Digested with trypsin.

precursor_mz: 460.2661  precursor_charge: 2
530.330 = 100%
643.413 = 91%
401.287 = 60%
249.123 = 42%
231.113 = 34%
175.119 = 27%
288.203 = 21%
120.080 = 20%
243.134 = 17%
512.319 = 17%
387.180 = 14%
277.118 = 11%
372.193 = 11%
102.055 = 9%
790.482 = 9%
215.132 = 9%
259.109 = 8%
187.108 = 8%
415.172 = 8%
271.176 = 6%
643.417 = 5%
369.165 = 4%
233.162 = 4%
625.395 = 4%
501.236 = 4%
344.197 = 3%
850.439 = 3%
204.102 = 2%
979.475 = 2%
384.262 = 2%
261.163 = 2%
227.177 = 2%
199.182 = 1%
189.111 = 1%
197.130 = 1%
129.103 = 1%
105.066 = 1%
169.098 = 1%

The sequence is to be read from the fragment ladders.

The precursor at m/z 460.2661, charge 2+, has a neutral mass of 918.518 Da.

Start at 19.018 (water plus a proton) and follow the y series from the C-terminus:
y1 175.119: +156.101 = R
y2 288.203: +113.084 = L/I
y3 401.287: +113.084 = L/I
y4 530.330: +129.043 = E
y5 643.413: +113.083 = L/I
y6 790.482: +147.069 = F
From the last y ion up to MH+: 129.04 = E

Matched peptide: EFLELIR. Calculated mass: 918.517 Da. The masses do not tell L from I, so that choice is not read from the ladders.

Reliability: strong, 95%
Marked peaks: 102.055 a1 | 120.080 Imm-F | 175.119 y1 | 199.182 internal LI-CO | 227.177 internal LI | 243.134 internal LE | 249.123 a2 | 259.109 b2-H2O | 271.176 y2-NH3 | 277.118 b2 | 288.203 y2 | 372.193 b3-H2O | 384.262 y3-NH3 | 401.287 y3 | 501.236 b4-H2O | 512.319 y4-H2O | 530.330 y4 | 643.413 y5 | 790.482 y6